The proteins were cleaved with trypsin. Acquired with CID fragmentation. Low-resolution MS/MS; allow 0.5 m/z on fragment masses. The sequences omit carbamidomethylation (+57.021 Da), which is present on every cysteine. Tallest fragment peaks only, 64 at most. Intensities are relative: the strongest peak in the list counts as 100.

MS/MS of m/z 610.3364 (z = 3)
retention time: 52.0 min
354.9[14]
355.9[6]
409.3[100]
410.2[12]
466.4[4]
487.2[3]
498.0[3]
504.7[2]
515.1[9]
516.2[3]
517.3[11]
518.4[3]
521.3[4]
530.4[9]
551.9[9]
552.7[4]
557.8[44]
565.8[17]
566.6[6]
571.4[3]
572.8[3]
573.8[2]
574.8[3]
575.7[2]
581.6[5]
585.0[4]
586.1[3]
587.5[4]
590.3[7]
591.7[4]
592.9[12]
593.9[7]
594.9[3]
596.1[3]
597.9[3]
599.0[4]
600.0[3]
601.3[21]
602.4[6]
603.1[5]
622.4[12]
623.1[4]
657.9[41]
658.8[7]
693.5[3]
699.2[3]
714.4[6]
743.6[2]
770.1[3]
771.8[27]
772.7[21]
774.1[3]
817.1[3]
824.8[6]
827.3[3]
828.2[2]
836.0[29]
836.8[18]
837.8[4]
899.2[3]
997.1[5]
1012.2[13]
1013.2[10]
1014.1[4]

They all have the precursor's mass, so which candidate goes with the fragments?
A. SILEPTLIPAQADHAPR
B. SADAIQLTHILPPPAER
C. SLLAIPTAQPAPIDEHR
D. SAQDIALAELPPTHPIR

It is D, SAQDIALAELPPTHPIR. Matches among the b and y ions: 4 for A, 7 for B, 4 for C and 17 for D.

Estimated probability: 0.99
Ion assignments: {"409.3": "y7²⁺", "530.4": "y9²⁺", "565.8": "y10²⁺", "622.4": "y11²⁺", "657.9": "y12²⁺", "836.0": "y15²⁺", "557.8": "y15³⁺", "515.1": "b5 or y14³⁺", "771.8": "b15²⁺ or y14²⁺"}